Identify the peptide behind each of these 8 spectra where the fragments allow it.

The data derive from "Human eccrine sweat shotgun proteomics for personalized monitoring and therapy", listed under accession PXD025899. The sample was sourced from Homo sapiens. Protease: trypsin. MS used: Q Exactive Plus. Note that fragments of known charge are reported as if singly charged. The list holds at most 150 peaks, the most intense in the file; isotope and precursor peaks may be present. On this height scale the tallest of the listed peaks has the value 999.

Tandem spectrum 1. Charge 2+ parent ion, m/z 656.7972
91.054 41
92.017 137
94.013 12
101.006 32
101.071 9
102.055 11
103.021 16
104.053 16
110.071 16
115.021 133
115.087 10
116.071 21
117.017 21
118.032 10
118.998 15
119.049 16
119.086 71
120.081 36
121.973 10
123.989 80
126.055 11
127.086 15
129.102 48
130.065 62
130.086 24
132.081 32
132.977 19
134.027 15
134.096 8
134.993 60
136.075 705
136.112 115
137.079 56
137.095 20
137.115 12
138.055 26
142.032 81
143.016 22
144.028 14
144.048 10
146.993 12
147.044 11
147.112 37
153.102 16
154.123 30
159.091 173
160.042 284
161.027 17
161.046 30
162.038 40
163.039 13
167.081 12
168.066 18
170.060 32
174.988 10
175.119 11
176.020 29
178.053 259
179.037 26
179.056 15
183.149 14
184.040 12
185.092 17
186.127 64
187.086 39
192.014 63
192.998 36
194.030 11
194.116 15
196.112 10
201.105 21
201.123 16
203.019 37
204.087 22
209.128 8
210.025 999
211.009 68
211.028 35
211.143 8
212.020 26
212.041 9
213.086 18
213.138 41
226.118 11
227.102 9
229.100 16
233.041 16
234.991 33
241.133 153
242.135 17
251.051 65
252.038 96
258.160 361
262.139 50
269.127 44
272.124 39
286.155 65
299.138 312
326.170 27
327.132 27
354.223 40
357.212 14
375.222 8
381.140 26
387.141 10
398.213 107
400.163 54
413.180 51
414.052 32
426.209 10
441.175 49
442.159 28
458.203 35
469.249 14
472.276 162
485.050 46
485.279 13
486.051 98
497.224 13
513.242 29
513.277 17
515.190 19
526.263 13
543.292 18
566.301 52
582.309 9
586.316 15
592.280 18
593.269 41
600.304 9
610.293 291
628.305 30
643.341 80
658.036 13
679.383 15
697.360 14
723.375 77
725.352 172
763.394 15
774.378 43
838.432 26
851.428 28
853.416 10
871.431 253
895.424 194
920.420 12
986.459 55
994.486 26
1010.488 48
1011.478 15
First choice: YYDPMGNPLDK
Estimated probability: 98%
Alternative assignments: none
Mods: none; Chemical formula: C59H85N13O19S; Explained intensity: 24%; Neutral mass: 1311.580 Da
Ion assignments: 104.053 [imm M], 129.102 [y1-H2O], 130.086 [y1-NH3], 136.075 [imm Y], 137.079 [imm Y isotope], 147.112 [y1], 262.139 [y2], 299.138 [a2], 326.170 [int. PLD], 327.132 [b2], 357.212 [y3-H2O], 375.222 [y3], 400.163 [int. PMGN], 442.159 [b3], 472.276 [y4], 586.316 [y5], 643.341 [y6], 774.378 [y7], 853.416 [y8-H2O], 871.431 [y8], 986.459 [y9]

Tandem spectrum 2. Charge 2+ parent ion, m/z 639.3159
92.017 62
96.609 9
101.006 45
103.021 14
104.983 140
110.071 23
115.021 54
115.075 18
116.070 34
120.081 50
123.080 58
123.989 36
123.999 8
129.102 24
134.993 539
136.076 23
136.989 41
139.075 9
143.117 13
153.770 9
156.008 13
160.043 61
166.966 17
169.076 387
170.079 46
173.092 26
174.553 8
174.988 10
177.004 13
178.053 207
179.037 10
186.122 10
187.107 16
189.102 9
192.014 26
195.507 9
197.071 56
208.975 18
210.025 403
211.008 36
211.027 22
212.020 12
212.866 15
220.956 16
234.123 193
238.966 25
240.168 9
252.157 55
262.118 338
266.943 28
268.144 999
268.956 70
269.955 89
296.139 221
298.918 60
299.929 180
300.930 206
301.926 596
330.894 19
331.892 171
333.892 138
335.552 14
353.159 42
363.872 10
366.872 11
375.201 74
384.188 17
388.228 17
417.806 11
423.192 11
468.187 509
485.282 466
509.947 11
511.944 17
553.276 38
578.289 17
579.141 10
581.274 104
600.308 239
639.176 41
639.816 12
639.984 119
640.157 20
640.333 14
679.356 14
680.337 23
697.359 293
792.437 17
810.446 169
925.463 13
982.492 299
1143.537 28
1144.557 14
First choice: unassigned
Neutral mass: 1276.617 Da

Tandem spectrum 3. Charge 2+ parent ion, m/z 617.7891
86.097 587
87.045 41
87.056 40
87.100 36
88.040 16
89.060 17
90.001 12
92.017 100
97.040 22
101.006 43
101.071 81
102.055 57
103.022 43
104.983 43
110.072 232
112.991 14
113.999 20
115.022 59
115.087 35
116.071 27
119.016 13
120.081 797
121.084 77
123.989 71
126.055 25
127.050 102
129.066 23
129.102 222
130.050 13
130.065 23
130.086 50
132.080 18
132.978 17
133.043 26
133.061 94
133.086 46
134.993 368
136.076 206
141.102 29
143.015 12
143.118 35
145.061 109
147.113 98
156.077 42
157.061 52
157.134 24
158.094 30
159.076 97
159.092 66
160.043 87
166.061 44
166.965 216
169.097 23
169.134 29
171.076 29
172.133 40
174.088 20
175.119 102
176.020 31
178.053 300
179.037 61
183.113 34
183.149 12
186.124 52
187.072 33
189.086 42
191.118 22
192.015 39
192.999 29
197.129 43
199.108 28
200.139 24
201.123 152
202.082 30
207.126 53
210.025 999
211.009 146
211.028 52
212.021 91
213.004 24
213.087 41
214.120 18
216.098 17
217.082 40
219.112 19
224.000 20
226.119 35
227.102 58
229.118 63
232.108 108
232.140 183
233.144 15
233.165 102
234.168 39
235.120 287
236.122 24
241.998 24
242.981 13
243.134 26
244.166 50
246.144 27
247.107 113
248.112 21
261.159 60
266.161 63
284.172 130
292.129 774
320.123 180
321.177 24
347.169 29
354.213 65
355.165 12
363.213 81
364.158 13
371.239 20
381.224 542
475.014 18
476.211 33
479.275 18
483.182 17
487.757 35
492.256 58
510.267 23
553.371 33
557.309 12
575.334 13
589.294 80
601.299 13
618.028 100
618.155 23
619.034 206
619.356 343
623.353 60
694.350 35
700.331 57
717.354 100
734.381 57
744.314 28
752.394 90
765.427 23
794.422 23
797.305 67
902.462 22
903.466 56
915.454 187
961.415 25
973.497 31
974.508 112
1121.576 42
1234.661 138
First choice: (+57.02)-DFYELEPHK
Estimated probability: 55%
Alternative assignments: D(+57.02)FYELEPHK (15%)
The site of the modification is ambiguous.
Neutral mass: 1233.564 Da
Ion assignments, taking the likeliest candidate: 86.097 [imm L/I], 87.100 [imm L/I isotope], 88.040 [imm D], 102.055 [imm E], 110.072 [imm H], 120.081 [imm F], 121.084 [imm F isotope], 129.102 [y1-H2O], 130.086 [y1-NH3], 136.076 [imm Y], 145.061 [a1], 147.113 [y1], 266.161 [y2-H2O], 284.172 [y2], 292.129 [a2], 320.123 [b2], 363.213 [y3-H2O], 364.158 [int. EPH], 381.224 [y3], 483.182 [b3], 492.256 [y4-H2O], 510.267 [y4], 623.353 [y5], 734.381 [y6-H2O], 752.394 [y6], 915.454 [y7]

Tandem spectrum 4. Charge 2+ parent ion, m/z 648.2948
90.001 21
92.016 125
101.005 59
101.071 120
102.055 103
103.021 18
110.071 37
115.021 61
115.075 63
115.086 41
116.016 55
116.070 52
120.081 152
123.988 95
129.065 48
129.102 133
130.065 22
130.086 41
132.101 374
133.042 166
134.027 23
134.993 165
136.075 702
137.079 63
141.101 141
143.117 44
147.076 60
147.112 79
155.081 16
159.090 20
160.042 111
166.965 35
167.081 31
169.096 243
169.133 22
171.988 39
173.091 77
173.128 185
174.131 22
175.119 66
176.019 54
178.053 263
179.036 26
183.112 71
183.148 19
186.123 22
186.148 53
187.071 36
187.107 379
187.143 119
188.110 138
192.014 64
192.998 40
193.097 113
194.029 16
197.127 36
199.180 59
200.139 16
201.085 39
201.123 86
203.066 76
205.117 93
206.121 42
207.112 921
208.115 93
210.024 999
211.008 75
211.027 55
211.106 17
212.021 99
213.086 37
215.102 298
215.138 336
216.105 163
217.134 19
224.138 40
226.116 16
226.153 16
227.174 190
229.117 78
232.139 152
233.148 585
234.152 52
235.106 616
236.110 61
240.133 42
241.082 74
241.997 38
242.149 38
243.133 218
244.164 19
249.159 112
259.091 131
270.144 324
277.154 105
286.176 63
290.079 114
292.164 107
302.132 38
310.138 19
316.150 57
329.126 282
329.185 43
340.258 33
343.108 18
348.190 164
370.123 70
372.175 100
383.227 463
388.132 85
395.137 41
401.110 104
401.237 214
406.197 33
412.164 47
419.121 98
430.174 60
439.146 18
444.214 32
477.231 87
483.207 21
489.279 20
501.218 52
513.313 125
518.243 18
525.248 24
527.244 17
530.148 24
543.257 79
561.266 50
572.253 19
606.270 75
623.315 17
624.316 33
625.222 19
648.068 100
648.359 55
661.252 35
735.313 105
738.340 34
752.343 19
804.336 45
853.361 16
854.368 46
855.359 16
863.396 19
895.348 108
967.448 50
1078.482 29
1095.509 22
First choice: AYLEEEC(+57.02)PATL
Estimated probability: 99%
Alternative assignments: none
Mods: carbamidomethylation on C7; Chemical formula: C56H86N12O21S; Explained intensity: 43%; Neutral mass: 1294.575 Da
Ion assignments: 102.055 [imm E], 132.101 [y1], 133.042 [imm C(cam)], 136.075 [imm Y], 137.079 [imm Y isotope], 207.112 [a2], 208.115 [a2 isotope], 215.138 [y2-H2O], 233.148 [y2], 234.152 [y2 isotope], 235.106 [b2], 236.110 [b2 isotope], 270.144 [int. PAT], 286.176 [y3-H2O], 329.126 [int. C(+57.02)PA], 348.190 [b3], 370.123 [int. EEE-H2O], 372.175 [int. LEE], 383.227 [y4-H2O], 388.132 [int. EEE], 401.110 [int. EEC(+57.02)-H2O], 401.237 [y4], 406.197 [int. YLE], 419.121 [int. EEC(+57.02)], 430.174 [int. C(+57.02)PAT], 477.231 [b4], 501.218 [int. LEEE], 543.257 [y5-H2O], 561.266 [y5], 606.270 [b5], 735.313 [b6], 895.348 [b7]

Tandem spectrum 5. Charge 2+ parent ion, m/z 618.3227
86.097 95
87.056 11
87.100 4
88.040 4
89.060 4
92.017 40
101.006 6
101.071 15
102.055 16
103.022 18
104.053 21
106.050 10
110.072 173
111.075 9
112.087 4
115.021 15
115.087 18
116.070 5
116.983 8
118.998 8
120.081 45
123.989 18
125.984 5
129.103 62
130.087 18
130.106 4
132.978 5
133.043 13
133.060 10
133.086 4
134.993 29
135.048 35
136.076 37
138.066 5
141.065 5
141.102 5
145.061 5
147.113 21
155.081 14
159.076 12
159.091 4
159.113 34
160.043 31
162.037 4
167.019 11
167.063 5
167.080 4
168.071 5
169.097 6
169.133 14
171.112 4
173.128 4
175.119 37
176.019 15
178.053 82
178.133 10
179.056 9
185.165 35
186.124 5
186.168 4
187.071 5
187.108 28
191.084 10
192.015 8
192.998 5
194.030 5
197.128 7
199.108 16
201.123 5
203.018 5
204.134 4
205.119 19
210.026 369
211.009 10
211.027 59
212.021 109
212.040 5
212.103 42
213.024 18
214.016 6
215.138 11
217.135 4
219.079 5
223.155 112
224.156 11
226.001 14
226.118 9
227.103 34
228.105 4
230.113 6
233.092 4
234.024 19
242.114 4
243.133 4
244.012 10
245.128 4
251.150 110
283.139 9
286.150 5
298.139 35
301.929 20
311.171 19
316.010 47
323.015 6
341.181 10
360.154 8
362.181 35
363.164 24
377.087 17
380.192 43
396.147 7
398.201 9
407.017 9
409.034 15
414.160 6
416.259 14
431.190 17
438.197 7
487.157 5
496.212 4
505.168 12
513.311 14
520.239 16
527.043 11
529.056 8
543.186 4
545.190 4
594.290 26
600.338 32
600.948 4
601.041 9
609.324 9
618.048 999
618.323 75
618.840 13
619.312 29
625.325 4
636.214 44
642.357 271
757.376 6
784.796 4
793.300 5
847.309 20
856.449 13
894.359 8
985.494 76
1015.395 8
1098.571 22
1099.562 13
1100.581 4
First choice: HVEIDPEIQR
Estimated probability: 90%
Alternative assignments: none
Mods: none; Chemical formula: C53H86N16O18; Explained intensity: 18%; Neutral mass: 1234.631 Da
Ion assignments: 86.097 [imm L/I], 87.100 [imm L/I isotope], 88.040 [imm D], 101.071 [imm Q], 102.055 [imm E], 110.072 [imm H], 111.075 [imm H isotope], 112.087 [imm R-NH3], 175.119 [y1], 286.150 [y2-NH3], 416.259 [y3], 594.290 [b5], 609.324 [p-H2O^2+], 618.323 [p^2+], 625.325 [y5-NH3], 642.357 [y5], 757.376 [y6], 1098.571 [y9]

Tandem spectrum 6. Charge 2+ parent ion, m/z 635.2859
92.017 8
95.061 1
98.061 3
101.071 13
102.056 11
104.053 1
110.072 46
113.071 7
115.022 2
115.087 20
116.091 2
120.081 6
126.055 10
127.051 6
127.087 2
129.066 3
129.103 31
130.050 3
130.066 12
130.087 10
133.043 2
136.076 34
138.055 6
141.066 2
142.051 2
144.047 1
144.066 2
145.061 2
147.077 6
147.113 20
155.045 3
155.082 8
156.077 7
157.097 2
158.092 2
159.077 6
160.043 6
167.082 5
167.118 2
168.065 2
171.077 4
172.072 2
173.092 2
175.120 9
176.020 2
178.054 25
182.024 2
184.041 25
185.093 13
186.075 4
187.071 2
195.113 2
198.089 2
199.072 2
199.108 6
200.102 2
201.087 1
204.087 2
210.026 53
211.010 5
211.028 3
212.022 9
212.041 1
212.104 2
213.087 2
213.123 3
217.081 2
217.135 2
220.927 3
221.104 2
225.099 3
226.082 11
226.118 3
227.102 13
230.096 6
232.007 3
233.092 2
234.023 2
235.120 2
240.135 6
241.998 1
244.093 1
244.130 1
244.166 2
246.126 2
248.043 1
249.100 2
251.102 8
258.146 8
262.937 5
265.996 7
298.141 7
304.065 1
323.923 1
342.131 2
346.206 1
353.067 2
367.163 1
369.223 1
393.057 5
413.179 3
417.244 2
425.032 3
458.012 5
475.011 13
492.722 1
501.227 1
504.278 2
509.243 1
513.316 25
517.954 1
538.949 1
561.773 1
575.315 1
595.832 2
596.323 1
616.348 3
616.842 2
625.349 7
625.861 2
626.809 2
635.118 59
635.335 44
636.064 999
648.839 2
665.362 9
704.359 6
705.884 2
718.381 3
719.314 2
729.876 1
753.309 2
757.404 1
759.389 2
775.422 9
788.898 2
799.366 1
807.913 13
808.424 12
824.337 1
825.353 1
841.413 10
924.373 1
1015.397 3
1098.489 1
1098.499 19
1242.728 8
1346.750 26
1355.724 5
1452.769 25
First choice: GNPC(+57.02)HEASAAQK
Estimated probability: 65%
Alternative assignments: none
Neutral mass: 1268.557 Da
Ion assignments: 101.071 [imm Q], 102.056 [imm E], 110.072 [imm H], 129.103 [y1-H2O], 130.087 [y1-NH3], 133.043 [imm C(cam)], 147.113 [y1], 155.045 [b2-NH3], 172.072 [b2], 258.146 [y2-NH3], 346.206 [y3], 417.244 [y4], 501.227 [y9^2+], 504.278 [y5], 575.315 [y6], 704.359 [y7], 841.413 [y8], 924.373 [b9], 1098.499 [y10]

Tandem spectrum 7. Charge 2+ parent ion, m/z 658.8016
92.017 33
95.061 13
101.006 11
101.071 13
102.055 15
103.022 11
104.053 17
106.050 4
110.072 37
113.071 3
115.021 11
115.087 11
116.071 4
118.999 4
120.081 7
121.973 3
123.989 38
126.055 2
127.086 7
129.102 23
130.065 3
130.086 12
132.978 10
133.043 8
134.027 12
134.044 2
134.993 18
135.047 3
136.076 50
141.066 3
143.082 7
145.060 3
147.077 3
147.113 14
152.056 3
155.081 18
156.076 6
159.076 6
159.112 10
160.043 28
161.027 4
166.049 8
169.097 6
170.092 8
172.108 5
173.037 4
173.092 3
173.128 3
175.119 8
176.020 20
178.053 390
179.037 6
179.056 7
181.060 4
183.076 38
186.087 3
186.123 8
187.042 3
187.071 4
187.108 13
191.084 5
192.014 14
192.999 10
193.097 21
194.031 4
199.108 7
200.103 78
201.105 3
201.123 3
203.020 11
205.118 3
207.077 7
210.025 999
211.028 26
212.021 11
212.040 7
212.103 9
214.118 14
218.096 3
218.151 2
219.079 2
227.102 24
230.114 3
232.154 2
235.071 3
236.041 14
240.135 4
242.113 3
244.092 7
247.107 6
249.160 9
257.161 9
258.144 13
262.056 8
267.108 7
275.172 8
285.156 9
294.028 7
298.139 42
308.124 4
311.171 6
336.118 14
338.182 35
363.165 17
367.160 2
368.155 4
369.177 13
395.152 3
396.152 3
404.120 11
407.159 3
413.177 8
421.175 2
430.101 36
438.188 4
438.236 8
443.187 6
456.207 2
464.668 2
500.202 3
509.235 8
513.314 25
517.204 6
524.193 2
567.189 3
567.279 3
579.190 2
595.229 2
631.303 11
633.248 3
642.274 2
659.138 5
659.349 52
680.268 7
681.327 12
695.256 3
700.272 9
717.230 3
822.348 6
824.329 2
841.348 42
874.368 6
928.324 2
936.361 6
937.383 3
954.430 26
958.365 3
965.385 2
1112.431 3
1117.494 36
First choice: AQYLC(+57.02)NEYQK
Estimated probability: 90%
Alternative assignments: none
Mods: carbamidomethylation on C5; Chemical formula: C57H85N15O19S; Explained intensity: 15%; Neutral mass: 1315.589 Da
Ion assignments: 101.071 [imm Q], 102.055 [imm E], 129.102 [y1-H2O], 130.086 [y1-NH3], 133.043 [imm C(cam)], 136.076 [imm Y], 147.113 [y1], 172.108 [a2], 183.076 [b2-NH3], 200.103 [b2], 201.105 [b2 isotope], 257.161 [y2-H2O], 258.144 [y2-NH3], 275.172 [y2], 363.165 [b3], 421.175 [y6^2+], 438.236 [y3], 567.279 [y4], 824.329 [y6-NH3], 841.348 [y6], 954.430 [y7], 1117.494 [y8]

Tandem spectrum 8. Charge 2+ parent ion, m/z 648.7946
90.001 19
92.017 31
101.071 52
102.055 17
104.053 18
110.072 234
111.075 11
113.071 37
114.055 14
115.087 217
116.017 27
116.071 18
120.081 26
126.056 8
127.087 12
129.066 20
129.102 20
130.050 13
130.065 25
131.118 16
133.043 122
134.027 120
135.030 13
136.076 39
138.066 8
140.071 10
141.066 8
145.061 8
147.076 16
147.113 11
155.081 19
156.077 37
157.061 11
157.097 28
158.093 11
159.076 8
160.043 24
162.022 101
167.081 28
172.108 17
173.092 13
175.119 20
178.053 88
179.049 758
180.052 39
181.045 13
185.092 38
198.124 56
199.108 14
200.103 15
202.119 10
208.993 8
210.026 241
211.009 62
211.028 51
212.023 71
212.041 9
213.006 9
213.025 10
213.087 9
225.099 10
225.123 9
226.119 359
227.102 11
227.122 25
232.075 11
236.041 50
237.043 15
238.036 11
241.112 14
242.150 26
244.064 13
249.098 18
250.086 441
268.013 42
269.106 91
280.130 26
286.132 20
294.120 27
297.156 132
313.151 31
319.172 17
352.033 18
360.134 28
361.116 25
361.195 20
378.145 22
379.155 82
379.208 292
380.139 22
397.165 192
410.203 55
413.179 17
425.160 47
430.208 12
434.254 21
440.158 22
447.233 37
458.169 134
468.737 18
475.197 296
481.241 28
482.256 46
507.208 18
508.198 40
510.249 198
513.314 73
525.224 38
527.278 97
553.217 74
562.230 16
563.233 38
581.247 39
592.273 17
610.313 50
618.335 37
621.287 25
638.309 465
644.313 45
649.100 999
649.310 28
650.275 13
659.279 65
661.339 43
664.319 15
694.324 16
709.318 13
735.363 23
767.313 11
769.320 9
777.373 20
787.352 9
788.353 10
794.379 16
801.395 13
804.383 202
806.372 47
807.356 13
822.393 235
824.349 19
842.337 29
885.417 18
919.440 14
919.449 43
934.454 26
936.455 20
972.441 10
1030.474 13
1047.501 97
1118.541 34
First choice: IQHMQPSPQAC(+57.02)
Estimated probability: 99%
Alternative assignments: none
Mods: carbamidomethylation on C11; Chemical formula: C53H85N17O17S2; Explained intensity: 56%; Neutral mass: 1295.575 Da
Ion assignments: 101.071 [imm Q], 104.053 [imm M], 110.072 [imm H], 111.075 [imm H isotope], 133.043 [imm C(cam)], 157.097 [int. PS-CO], 167.081 [int. PS-H2O], 172.108 [int. QA-CO], 179.049 [y1], 180.052 [y1 isotope], 185.092 [int. PS], 198.124 [int. QP-CO], 200.103 [int. QA], 225.123 [b2-NH3], 226.119 [int. QP], 227.122 [int. QP isotope], 232.075 [y2-H2O], 241.112 [int. HM-CO], 242.150 [b2], 250.086 [y2], 269.106 [int. HM], 297.156 [int. PQA], 313.151 [int. QPS], 360.134 [y3-H2O], 361.116 [y3-NH3], 361.195 [b3-H2O], 378.145 [y3], 379.208 [b3], 397.165 [int. QHM], 410.203 [int. QPSP], 458.169 [y4-NH3], 475.197 [y4], 481.241 [int. PSPQA], 482.256 [a4], 510.249 [b4], 525.224 [int. QHMQ], 562.230 [y5], 610.313 [a5], 621.287 [b5-NH3], 638.309 [b5], 659.279 [y6], 735.363 [b6], 804.383 [b7-H2O], 822.393 [b7], 919.449 [b8], 1030.474 [b9-NH3], 1047.501 [b9], 1118.541 [b10]